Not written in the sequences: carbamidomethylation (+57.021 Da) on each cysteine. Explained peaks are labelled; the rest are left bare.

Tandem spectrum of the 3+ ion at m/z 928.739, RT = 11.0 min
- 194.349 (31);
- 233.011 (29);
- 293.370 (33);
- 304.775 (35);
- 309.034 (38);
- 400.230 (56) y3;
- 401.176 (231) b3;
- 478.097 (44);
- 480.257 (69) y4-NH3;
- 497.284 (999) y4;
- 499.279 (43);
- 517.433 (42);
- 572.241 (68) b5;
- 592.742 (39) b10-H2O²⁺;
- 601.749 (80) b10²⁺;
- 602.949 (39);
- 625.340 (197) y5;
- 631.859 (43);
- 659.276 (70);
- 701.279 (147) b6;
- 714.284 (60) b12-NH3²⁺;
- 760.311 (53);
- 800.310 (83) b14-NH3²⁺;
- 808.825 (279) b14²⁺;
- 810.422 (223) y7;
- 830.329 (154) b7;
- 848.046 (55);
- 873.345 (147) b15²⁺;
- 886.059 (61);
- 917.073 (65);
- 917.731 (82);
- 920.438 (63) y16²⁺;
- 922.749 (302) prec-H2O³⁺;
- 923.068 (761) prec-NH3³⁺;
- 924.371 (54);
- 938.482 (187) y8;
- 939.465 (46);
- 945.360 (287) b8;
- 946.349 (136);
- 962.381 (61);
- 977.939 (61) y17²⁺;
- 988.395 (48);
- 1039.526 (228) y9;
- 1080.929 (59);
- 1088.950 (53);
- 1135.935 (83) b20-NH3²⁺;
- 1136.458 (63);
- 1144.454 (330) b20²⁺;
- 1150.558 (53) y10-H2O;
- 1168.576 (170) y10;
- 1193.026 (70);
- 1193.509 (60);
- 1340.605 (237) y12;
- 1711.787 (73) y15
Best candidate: REDGNEEDKENQGDETQGQQPPQR 99%
PTMs: none
Molecular formula: C108H170N38O49
Theoretical neutral mass: 2783.1979 Da
Explained intensity: 80%
Backbone bonds with an ion: 15 of 23
Protein: Y-box-binding protein 1 (YBX1, P67809)

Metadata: The sample was sourced from Homo sapiens. Conditions of this sample: run type: fraction series; strain: Hep3B; material: cells; health: hepatocellular carcinoma; method: Q Exactive, data-dependent LC-MS/MS; fraction: fraction 2. Fragmentation technique: HCD.